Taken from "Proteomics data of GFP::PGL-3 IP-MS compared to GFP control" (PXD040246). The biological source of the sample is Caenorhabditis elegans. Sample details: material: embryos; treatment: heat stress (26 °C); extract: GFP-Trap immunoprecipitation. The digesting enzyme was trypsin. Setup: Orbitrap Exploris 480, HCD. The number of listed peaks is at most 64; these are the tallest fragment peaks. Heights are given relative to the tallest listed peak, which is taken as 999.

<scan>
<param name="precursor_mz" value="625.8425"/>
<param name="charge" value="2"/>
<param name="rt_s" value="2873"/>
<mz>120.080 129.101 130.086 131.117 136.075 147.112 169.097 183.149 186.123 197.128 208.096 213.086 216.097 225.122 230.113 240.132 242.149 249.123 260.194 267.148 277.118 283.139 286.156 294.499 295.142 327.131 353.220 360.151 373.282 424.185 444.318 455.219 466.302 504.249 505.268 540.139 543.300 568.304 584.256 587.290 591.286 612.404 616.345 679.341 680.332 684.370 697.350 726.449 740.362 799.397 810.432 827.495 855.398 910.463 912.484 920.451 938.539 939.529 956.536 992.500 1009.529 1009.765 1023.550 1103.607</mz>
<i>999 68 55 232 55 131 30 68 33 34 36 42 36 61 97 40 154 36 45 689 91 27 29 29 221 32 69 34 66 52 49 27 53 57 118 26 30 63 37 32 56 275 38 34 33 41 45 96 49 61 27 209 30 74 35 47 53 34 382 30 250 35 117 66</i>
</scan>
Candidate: FFETNPAALIK
Assignment confidence: 99%
Other contenders: -
Chemical formula: C60H91N13O16; Theoretical neutral mass: 1249.6707 Da; Intensity explained: 62%; Bonds covered: 9 of 10; From protein: Zygote defective protein 9 (zyg-9, G5EEM5); Taxon: Caenorhabditis elegans
Assignments: imm F = 120.080, y1-H2O = 129.101, y1-NH3 = 130.086, y1 = 147.112, int. PA = 169.097, int. TN = 216.097, int. PAA = 240.132, int. FE-CO = 249.123, y2 = 260.194, a2 = 267.148, int. FE = 277.118, int. NPA = 283.139, b2 = 295.142, int. PAAL = 353.220, y3 = 373.282, b3 = 424.185, y4 = 444.318, int. PAALI = 466.302, y10-H2O^2 = 543.300, y6 = 612.404, y7 = 726.449, y8 = 827.495, y9-H2O = 938.539, y9 = 956.536, y10 = 1103.607